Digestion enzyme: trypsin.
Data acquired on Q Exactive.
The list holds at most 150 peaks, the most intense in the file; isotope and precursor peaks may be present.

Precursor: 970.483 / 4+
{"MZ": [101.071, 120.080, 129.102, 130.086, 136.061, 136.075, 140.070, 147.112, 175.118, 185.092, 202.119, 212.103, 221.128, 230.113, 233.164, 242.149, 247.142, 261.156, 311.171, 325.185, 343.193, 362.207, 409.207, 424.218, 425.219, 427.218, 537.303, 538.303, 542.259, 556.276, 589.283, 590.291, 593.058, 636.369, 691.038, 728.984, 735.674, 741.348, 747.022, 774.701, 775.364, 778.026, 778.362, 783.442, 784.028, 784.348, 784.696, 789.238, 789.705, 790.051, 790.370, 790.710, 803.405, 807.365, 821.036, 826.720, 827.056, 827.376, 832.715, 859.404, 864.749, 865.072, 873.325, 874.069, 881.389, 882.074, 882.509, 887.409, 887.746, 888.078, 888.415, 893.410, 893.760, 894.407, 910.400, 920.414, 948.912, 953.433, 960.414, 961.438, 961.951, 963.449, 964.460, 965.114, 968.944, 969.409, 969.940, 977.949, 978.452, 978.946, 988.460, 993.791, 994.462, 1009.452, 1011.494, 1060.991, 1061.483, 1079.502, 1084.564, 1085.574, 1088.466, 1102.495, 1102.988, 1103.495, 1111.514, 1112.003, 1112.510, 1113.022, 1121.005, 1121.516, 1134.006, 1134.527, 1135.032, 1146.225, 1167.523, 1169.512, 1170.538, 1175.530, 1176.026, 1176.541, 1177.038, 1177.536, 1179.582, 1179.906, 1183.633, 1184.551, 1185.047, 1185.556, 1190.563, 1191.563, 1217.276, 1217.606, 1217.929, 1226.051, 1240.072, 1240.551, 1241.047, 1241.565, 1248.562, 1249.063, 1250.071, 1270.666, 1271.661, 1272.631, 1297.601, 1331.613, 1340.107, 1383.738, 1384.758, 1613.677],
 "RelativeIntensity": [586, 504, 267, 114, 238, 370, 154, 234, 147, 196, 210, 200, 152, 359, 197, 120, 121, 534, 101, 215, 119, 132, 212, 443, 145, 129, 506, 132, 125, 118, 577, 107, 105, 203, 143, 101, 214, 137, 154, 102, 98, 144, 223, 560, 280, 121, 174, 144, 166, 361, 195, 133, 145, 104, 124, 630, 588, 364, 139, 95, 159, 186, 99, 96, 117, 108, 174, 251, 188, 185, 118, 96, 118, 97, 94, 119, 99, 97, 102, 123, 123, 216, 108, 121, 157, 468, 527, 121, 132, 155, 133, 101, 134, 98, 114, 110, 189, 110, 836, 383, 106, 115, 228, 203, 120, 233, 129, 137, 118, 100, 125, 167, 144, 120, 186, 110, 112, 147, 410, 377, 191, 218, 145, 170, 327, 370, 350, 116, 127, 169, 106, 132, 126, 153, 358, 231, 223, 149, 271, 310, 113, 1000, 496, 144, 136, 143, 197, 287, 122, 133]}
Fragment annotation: 147.112 (y1) | 261.156 (y2) | 424.218 (y3) | 537.303 (y4) | 636.369 (y5) | 783.442 (y6) | 882.509 (y7) | 1084.564 (y9) | 1183.633 (y10) | 1270.666 (y11) | 1383.738 (y12) | 1179.582 (y31+++) | 1217.276 (y32+++) | 230.113 (b2) | 343.193 (b3) | 1079.502 (b9) | 977.949 (b17++) | 1184.551 (b21++) | 790.051 (b21+++) | 1248.562 (b22++) | 832.715 (b22+++) | 129.102 (y1-H2O) | 130.086 (y1-NH3) | 212.103 (b2-H2O) | 325.185 (b3-H2O) | 427.218 (b4-NH3) | 1061.483 (b9-H2O) | 1060.991 (b19-H2O++) | 1111.514 (b20-H2O++) | 1112.003 (b20-NH3++) | 1175.530 (b21-H2O++) | 1176.026 (b21-NH3++) | 1240.072 (b22-NH3++) | 1340.107 (b24-NH3++) | 101.071 (a1) | 202.119 (a2) | 185.092 (int PS) | 242.149 (int QL) | 247.142 (int VF) | 362.207 (int ITF) | 542.259 (int PSTQQ) | 120.080 (imm(F)) | 136.075 (imm(Y)) | 425.219 (y3 isotope) | 538.303 (y4 isotope) | 978.452 (b17++ isotope) | 978.946 (b17++ 2nd isotope) | 1085.574 (y9 isotope) | 1112.510 (b20-NH3++ isotope) | 1113.022 (b20-NH3++ 2nd isotope) | 1185.047 (b21++ isotope) | 1185.556 (b21++ 2nd isotope) | 1217.606 (y32+++ isotope) | 1249.063 (b22++ isotope) | 1271.661 (y11 isotope)
Sequences that fit: {"QTITFQEC(+57.02)AHDDARPALPSTQQLSVDSVFVLYNK": "high"}
Elemental formula: C170H264N46O56S; Calculated monoisotopic mass: 3877.8945 Da; Backbone bonds with an ion: 16 of 33; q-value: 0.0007